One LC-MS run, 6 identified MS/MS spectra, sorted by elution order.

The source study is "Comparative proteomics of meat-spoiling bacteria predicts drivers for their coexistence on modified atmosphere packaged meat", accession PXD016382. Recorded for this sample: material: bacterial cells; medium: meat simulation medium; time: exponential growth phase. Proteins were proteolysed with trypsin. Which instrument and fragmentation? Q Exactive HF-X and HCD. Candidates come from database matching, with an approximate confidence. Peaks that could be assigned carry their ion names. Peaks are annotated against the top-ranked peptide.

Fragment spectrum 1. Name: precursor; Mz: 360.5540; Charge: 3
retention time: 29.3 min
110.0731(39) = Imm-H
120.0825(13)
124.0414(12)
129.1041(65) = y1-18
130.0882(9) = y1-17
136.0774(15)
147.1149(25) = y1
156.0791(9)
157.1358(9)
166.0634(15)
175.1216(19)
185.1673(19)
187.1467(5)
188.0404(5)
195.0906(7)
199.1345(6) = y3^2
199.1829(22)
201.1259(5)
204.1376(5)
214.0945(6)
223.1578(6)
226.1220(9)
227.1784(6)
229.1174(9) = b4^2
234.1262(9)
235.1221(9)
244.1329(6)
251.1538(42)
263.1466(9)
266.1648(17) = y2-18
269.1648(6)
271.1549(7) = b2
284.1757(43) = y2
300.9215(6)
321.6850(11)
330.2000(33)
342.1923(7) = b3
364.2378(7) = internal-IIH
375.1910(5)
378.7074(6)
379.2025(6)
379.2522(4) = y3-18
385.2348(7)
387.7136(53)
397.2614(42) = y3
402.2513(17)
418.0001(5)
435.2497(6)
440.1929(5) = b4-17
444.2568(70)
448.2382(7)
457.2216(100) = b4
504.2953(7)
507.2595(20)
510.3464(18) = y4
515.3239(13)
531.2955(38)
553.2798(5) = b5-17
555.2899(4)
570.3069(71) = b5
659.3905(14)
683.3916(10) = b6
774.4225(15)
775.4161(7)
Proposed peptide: NRADLIIHK (confidence 99%)
Precursor error: +14.3 ppm

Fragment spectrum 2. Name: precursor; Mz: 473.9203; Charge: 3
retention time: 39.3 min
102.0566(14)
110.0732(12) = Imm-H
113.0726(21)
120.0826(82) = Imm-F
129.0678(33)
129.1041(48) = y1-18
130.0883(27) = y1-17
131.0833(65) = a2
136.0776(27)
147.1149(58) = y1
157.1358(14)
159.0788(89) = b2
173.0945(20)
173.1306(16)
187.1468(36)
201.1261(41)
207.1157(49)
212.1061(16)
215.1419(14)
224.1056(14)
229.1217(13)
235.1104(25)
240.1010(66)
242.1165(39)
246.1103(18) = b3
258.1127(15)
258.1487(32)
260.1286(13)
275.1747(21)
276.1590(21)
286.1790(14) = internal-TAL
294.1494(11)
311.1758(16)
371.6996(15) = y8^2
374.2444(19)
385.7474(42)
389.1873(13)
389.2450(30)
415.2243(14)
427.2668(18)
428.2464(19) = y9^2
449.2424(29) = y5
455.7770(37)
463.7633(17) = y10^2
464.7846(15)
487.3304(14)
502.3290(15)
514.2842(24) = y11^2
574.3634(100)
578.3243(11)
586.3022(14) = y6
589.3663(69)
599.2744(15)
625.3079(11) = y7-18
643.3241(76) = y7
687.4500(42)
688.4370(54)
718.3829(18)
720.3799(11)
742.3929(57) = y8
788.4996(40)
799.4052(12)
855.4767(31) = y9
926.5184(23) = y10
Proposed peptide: TGSFTALVGHTGSGK (confidence 99%)
Precursor error: +16.7 ppm | Species: Carnobacterium maltaromaticum

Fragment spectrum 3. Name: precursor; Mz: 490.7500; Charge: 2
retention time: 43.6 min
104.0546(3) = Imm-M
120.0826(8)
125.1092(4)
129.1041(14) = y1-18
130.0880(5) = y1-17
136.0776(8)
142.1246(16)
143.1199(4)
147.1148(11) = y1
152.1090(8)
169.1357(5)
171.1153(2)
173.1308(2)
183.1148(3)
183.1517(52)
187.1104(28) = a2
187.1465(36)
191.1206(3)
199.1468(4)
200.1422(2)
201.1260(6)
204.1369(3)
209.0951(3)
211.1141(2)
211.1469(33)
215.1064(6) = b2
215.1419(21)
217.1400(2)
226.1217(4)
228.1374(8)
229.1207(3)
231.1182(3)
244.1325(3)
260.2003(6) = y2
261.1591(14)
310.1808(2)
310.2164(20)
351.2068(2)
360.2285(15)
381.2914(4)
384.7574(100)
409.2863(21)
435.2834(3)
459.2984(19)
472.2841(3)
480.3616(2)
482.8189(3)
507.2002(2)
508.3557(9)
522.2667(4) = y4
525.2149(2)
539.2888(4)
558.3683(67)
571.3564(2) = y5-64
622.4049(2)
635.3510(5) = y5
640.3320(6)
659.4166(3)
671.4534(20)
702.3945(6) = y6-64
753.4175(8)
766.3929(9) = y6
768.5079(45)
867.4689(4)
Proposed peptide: DVMIM[Oxidation]DLK (confidence 90%)
Precursor error: +13.9 ppm

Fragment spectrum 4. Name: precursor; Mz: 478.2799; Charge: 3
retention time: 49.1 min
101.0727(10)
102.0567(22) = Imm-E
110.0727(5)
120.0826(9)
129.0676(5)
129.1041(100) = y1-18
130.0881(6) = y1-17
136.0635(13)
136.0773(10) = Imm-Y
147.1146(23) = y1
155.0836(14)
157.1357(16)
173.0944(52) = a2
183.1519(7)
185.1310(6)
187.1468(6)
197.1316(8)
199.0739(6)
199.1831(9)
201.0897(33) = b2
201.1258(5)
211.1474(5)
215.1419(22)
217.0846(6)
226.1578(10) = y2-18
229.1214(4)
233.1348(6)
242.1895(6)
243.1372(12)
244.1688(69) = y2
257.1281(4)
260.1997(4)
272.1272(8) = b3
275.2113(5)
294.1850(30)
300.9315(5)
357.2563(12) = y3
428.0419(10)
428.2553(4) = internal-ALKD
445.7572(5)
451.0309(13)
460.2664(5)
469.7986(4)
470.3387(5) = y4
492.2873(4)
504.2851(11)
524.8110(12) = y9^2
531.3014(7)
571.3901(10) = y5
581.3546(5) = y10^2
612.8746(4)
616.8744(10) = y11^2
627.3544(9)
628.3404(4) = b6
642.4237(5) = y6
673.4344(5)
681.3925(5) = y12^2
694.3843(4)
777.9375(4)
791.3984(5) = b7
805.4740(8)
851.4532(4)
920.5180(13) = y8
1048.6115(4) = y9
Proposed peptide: AEALKDYATLLPK (confidence 99%)
Precursor error: +14.3 ppm | Species: Carnobacterium maltaromaticum

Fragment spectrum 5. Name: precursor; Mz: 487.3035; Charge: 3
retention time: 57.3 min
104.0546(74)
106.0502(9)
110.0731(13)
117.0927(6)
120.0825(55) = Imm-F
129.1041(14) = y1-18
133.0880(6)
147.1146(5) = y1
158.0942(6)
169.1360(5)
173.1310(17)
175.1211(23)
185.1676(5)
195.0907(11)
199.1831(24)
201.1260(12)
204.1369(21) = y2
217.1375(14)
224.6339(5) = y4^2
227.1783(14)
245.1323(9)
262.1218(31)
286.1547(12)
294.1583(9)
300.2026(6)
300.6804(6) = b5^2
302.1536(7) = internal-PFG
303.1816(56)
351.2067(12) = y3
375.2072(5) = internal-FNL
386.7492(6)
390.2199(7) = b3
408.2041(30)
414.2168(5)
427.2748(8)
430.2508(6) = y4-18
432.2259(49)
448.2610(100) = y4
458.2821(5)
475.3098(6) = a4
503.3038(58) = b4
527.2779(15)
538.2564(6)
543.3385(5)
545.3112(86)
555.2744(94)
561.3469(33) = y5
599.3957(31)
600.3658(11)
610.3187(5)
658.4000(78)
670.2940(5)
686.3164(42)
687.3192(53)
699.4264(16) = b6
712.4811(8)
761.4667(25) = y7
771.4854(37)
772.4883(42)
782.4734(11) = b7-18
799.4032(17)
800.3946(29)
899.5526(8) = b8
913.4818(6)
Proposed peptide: KFNLPVTVLPFGK (confidence 90%)
Precursor error: +19.7 ppm | Species: Carnobacterium maltaromaticum
Probable second peptide in the scan: HGVNFMILLEQR, 3+, precursor 486.27. Ions: y1 175.12, b2 195.09, b3 294.16, y2 303.18, b4 408.20, y3 432.23, y4 545.31, b5 555.27, y5 658.40, b6 686.32, y6 771.49, b7 799.40

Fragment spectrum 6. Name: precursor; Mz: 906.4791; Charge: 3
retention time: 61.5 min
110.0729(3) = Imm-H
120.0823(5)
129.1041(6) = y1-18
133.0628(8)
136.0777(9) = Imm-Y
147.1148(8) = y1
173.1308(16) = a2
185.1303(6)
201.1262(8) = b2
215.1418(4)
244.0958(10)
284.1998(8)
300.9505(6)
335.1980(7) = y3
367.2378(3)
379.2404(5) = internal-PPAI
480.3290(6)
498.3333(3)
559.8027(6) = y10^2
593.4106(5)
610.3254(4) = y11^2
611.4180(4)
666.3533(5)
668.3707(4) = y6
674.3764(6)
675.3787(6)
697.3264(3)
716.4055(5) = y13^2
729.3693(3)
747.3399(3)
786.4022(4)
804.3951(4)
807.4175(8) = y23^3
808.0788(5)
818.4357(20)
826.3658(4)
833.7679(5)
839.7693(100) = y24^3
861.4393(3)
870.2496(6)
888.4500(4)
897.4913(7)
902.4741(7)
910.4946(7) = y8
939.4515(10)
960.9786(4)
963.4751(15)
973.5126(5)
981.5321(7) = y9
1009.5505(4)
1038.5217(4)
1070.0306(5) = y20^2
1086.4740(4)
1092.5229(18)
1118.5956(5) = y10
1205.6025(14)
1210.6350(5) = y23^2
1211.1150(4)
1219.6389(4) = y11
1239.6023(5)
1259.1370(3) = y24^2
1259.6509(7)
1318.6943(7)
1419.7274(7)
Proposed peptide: TVPPAITADTGM[Oxidation]DVLTHALEAYVSTK (confidence 90%)
Precursor error: +19.3 ppm | Species: Carnobacterium maltaromaticum